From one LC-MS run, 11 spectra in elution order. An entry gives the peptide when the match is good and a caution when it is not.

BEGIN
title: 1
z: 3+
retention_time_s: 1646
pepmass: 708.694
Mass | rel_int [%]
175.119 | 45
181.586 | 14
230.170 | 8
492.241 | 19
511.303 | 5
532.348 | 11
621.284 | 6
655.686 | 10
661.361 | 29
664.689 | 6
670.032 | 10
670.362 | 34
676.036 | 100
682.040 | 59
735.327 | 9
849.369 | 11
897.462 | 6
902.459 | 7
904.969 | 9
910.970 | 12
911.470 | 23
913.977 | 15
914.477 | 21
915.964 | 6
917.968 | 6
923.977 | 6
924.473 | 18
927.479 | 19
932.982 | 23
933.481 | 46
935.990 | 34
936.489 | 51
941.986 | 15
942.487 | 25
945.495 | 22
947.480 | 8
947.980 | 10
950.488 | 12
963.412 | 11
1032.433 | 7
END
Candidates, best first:
  (+304.21)-K(+304.21)RTS(+79.97)NNNETSER: 90%
  (+304.21)-K(+304.21)RT(+79.97)SNNNETSER: 10%
The doubt is over which residue is modified.
Organism: Plasmodium falciparum
Fragment ions (top candidate): y_1 +R = 175.119, y_4 +TSE = 492.241, y_5 +E = 621.284, y_6 +N = 735.327, y_7 +N = 849.369, y_8 +N = 963.412, b_10 2+ = 910.970, y_9-H3PO4 = 1032.433, b_4-H3PO4 2+ = 532.348, precursor-H3PO4 3+ = 676.036, b_10 2+ isotope = 911.470

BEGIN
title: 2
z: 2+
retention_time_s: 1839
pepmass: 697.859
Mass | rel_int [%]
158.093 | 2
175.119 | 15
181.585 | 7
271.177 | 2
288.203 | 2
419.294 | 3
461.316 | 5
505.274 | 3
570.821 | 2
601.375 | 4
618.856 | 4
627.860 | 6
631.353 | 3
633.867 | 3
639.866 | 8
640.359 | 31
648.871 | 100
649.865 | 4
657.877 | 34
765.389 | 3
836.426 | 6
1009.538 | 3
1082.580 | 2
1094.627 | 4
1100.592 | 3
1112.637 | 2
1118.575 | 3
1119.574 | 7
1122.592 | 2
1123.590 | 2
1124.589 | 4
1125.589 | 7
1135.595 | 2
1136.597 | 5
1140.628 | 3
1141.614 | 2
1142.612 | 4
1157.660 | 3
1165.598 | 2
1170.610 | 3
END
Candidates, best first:
  (+304.21)-RAS(+79.97)YSASIR: 50%
  (+304.21)-RASYSAS(+79.97)IR: 25%
  (+304.21)-RASYS(+79.97)ASIR: 20%
The doubt is over which residue is modified.
Organism: Plasmodium falciparum
Fragment ions (top candidate): y_1 +R = 175.119, y_2 +I = 288.203, b_1 +(+304.21)-R = 461.316, y_1-NH3 = 158.093, y_2-NH3 = 271.177, y_7-H3PO4 = 765.389, y_8-H3PO4 = 836.426, b_3-H3PO4 = 601.375, b_7-H3PO4 = 1009.538, b_7-H3PO4 2+ = 505.274, precursor-H3PO4 2+ = 648.871

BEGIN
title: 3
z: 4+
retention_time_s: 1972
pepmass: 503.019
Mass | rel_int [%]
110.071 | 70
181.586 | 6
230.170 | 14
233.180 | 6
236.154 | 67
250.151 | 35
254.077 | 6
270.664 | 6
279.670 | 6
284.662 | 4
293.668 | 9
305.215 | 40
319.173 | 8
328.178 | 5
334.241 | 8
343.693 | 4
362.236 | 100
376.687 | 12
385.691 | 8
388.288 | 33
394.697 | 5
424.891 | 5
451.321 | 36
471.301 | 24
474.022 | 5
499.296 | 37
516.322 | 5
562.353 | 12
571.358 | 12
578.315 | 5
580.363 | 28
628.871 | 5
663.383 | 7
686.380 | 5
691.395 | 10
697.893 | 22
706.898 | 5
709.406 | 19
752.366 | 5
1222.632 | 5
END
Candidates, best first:
  (+304.21)-GHSS(+79.97)DK(+304.21)EEK(+304.21): 95%
  (+304.21)-GHS(+79.97)SDK(+304.21)EEK(+304.21): 5%
The doubt is over which residue is modified.
Organism: Plasmodium falciparum
Fragment ions (top candidate): y_1 +K(+304.21) = 451.321, y_2 +E = 580.363, y_3 +E = 709.406, y_4 2+ +K(+304.21) = 571.358, y_5 2+ +D = 628.871, b_1 +(+304.21)-G = 362.236, b_2 +H = 499.296, b_2 2+ = 250.151, b_3 2+ +S = 293.668, y_2-H2O = 562.353, y_3-H2O = 691.395, y_6-H3PO4 2+ = 663.383, y_7-H3PO4 2+ = 706.898, b_3-H2O 2+ = 284.662, b_4-H3PO4 2+ = 328.178, b_5-H3PO4 2+ = 385.691, a_1 = 334.241, a_2 = 471.301, immonium H = 110.071, cleaved tag = 305.215

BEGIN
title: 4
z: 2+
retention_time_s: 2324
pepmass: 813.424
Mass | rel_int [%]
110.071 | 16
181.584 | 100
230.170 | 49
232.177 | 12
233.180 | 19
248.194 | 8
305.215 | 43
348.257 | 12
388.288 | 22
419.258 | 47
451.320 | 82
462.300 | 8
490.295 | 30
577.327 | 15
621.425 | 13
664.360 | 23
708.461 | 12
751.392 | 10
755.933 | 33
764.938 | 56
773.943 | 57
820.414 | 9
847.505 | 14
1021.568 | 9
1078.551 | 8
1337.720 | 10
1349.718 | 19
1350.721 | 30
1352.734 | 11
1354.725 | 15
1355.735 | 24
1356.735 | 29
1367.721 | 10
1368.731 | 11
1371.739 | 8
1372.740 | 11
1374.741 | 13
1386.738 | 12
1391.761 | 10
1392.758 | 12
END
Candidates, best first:
  (+304.21)-NASSSS(+79.97)SGIK(+304.21): 90%
Organism: Plasmodium falciparum
Fragment ions: y_1 +K(+304.21) = 451.320, y_3 +GI = 621.425, y_4 +S = 708.461, b_1 +(+304.21)-N = 419.258, b_2 +A = 490.295, b_3 +S = 577.327, b_4 +S = 664.360, b_5 +S = 751.392, b_6-H3PO4 = 820.414, a_2 = 462.300, cleaved tag = 305.215

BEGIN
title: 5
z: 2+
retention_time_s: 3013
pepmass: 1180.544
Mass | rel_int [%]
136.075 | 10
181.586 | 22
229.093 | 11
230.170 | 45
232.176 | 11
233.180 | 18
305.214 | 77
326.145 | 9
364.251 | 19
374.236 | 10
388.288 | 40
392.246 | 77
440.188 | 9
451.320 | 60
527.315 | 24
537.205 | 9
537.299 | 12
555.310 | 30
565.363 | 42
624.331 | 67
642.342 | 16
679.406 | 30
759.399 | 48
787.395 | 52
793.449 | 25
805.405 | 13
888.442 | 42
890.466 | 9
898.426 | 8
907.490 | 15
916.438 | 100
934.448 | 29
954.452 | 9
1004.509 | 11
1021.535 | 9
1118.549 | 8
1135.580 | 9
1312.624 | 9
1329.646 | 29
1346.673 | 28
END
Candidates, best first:
  (+304.21)-SYS(+79.97)YEPNNNNNNNK(+304.21): 99%
Organism: Plasmodium falciparum
Fragment ions: y_1 +K(+304.21) = 451.320, y_2 +N = 565.363, y_3 +N = 679.406, y_4 +N = 793.449, y_5 +N = 907.490, y_6 +N = 1021.535, y_7 +N = 1135.580, y_9 +PN = 1346.673, b_1 +(+304.21)-S = 392.246, b_2 +Y = 555.310, y_5-NH3 = 890.466, y_6-NH3 = 1004.509, y_7-NH3 = 1118.549, y_9-NH3 = 1329.646, b_2-H2O = 537.299, b_3-H3PO4 = 624.331, b_4-H3PO4 = 787.395, b_5-H3PO4 = 916.438, a_1 = 364.251, a_2 = 527.315, internal-NN = 229.093, internal-PNN = 326.145, internal-PNNN = 440.188, immonium Y = 136.075, cleaved tag = 305.214

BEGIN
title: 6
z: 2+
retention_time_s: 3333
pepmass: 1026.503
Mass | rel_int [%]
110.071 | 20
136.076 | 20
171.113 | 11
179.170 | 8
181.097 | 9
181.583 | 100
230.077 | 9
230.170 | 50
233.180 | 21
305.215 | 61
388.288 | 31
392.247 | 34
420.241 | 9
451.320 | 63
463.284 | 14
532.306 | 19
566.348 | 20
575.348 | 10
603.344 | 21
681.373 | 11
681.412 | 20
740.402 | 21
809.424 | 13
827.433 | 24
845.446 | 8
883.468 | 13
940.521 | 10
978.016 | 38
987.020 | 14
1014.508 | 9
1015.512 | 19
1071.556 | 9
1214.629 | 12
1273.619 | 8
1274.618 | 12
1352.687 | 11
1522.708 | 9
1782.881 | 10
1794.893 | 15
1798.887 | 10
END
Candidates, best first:
  (+304.21)-SAS(+79.97)AHSIMSDTEK(+304.21): 99%
Organism: Plasmodium falciparum
Fragment ions: y_1 +K(+304.21) = 451.320, y_3 +TE = 681.412, y_5 +SD = 883.468, y_6 +M = 1014.508, y_8 +SI = 1214.629, b_1 +(+304.21)-S = 392.247, b_2 +A = 463.284, b_3-H3PO4 = 532.306, b_4-H3PO4 = 603.344, b_5-H3PO4 = 740.402, b_6-H3PO4 = 827.433, b_7-H3PO4 = 940.521, b_8-H3PO4 = 1071.556, b_10-H3PO4 = 1273.619, immonium H = 110.071, cleaved tag = 305.215, b_10-H3PO4 isotope = 1274.618

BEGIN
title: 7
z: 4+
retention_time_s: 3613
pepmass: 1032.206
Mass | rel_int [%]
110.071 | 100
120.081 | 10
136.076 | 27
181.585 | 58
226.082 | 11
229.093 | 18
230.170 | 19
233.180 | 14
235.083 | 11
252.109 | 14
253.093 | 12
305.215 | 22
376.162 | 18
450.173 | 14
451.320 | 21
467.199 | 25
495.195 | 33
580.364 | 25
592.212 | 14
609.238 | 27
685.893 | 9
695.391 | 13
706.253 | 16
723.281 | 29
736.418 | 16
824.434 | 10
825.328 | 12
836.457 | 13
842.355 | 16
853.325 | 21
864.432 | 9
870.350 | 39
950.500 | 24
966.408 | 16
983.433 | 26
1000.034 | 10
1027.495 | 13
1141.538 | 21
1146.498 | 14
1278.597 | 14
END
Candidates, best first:
  (+42.01)-SNNHNNFIYC(+57.02)S(+79.97)GTEDDHVNNAETGGK(+304.21)EDEK(+304.21): 65%
  (+42.01)-SNNHNNFIYC(+57.02)SGT(+79.97)EDDHVNNAETGGK(+304.21)EDEK(+304.21): 35%
The doubt is over which residue is modified.
Organism: Plasmodium falciparum
Fragment ions (top candidate): y_1 +K(+304.21) = 451.320, y_2 +E = 580.364, y_3 +D = 695.391, y_4 +E = 824.434, y_7 2+ +GGK(+304.21) = 685.893, y_8 2+ +T = 736.418, y_10 2+ +AE = 836.457, y_12 2+ +NN = 950.500, y_13 2+ +V = 1000.034, b_4 = 495.195, b_5 +N = 609.238, b_6 +N = 723.281, b_7 +F = 870.350, b_8 +I = 983.433, b_9 +Y = 1146.498, b_2-H2O = 226.082, b_5-NH3 = 592.212, b_6-NH3 = 706.253, b_7-NH3 = 853.325, b_8-NH3 = 966.408, a_4 = 467.199, a_7 = 842.355, internal-NN = 229.093, internal-NH = 252.109, internal-DH = 253.093, internal-NNF = 376.162, immonium H = 110.071, immonium F = 120.081, immonium Y = 136.076, cleaved tag = 305.215

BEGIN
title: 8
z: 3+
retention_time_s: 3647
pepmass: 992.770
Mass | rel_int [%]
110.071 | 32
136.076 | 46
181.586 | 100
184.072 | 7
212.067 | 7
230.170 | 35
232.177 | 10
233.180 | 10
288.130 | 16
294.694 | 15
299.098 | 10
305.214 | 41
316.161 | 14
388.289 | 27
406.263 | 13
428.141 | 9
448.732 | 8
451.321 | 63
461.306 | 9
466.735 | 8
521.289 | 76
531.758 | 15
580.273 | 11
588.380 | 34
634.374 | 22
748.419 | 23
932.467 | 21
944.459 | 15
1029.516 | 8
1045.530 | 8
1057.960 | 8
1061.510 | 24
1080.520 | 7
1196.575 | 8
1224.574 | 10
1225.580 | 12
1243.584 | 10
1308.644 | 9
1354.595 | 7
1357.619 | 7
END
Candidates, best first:
  (+304.21)-TDINS(+79.97)DEYMNNSYNDNNHK(+304.21): 99%
Organism: Plasmodium falciparum
Fragment ions: y_1 +K(+304.21) = 451.321, y_2 +H = 588.380, y_2 2+ = 294.694, y_6 = 1045.530, b_1 +(+304.21)-T = 406.263, b_2 +D = 521.289, b_3 +I = 634.374, b_4 +N = 748.419, b_6-H3PO4 = 932.467, b_7-H3PO4 = 1061.510, b_8-H3PO4 = 1224.574, immonium H = 110.071, immonium Y = 136.076, cleaved tag = 305.214, b_8-H3PO4 isotope = 1225.580

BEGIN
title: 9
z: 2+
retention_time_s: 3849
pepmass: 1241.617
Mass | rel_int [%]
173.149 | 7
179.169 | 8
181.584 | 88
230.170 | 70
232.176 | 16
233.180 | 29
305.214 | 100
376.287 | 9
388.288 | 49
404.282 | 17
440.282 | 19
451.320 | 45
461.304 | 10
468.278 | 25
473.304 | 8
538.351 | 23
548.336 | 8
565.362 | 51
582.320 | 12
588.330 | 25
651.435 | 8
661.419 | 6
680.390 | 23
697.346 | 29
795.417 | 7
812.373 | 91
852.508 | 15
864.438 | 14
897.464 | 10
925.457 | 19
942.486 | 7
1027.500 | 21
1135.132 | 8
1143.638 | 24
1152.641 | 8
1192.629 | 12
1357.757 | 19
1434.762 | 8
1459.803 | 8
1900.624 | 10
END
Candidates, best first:
  (+304.21)-YNDDIK(+304.21)YS(+79.97)DDNK(+304.21): 99%
Organism: Plasmodium falciparum
Fragment ions: y_1 +K(+304.21) = 451.320, y_2 +N = 565.362, y_3 +D = 680.390, y_4 +D = 795.417, b_1 +(+304.21)-Y = 468.278, b_2 +N = 582.320, b_3 +D = 697.346, b_4 +D = 812.373, b_5 +I = 925.457, b_6 +K(+304.21) = 1357.757, y_2-NH3 = 548.336, y_5-H3PO4 = 864.438, y_6-H3PO4 = 1027.500, y_7-H3PO4 = 1459.803, a_1 = 440.282, a_5 = 897.464, precursor-H3PO4 2+ = 1192.629, internal-DIK(+304.21) = 661.419, cleaved tag = 305.214

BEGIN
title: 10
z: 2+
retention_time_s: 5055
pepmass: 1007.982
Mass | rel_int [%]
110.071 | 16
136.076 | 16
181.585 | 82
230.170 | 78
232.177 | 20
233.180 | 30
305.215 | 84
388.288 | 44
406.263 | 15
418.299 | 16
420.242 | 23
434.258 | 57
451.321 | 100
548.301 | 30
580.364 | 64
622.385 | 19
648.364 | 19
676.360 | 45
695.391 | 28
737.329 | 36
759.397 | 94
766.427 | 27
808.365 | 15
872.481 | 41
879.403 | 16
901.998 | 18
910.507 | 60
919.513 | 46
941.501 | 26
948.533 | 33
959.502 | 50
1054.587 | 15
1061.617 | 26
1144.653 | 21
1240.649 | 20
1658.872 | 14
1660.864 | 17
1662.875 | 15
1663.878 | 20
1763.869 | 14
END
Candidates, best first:
  (+304.21)-DSDDAALS(+79.97)SFGNK(+304.21): 60%
  (+304.21)-DSDDAALSS(+79.97)FGNK(+304.21): 25%
The doubt is over which residue is modified.
Organism: Plasmodium falciparum
Fragment ions (top candidate): y_1 +K(+304.21) = 451.321, y_3 +GN = 622.385, b_1 +(+304.21)-D = 420.242, b_4 +SDD = 737.329, b_5 +A = 808.365, b_6 +A = 879.403, cleaved tag = 305.215

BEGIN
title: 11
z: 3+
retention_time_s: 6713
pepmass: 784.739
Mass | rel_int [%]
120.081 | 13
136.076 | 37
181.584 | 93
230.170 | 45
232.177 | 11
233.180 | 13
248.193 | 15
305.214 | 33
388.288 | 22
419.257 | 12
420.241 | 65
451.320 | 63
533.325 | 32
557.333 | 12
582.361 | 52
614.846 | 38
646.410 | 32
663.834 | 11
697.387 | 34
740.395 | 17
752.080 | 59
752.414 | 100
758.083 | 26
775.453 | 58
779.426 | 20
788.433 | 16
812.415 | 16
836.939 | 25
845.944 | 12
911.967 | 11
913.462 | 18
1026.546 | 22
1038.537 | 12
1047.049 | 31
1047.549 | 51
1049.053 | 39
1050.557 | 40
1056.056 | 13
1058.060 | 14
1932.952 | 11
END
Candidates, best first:
  (+304.21)-DIIEIRS(+79.97)DLTDDMK(+304.21): 99%
Organism: Plasmodium falciparum
Fragment ions: y_1 +K(+304.21) = 451.320, y_2 +M = 582.361, y_3 +D = 697.387, y_4 +D = 812.415, y_5 +T = 913.462, y_6 +L = 1026.546, y_13 = 1932.952, b_1 +(+304.21)-D = 420.241, b_2 +I = 533.325, b_3 +I = 646.410, b_4 +E = 775.453, b_8 2+ = 663.834, y_10-H3PO4 2+ = 740.395, b_7-H3PO4 2+ = 557.333, b_8-H3PO4 2+ = 614.846, b_11-H3PO4 2+ = 779.426, b_12-H3PO4 2+ = 836.939, precursor-H3PO4 3+ = 752.080, cleaved tag = 305.214, precursor-H3PO4 3+ isotope = 752.414

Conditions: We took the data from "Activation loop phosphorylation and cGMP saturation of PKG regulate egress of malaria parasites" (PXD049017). The origin of the sample is Plasmodium falciparum 3D7. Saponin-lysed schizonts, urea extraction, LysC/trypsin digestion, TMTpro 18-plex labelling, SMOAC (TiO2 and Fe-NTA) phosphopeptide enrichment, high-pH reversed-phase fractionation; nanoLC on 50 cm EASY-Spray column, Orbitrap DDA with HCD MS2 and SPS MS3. Recorded for this sample: strain: 3D7; material: schizonts; treatment: compound 2 for 2 h then washout for 15 min; extract: phosphopeptides (SMOAC TiO2 and Fe-NTA), high pH reversed-phase fraction; tmt mix: PKG-GFP control, pkg T695A and pkg T695E lines (rapamycin treated), 3 biological x 2 technical replicates; fraction: 4. Enzyme: trypsin. Fragmentation by HCD; spectra measured on Orbitrap Eclipse.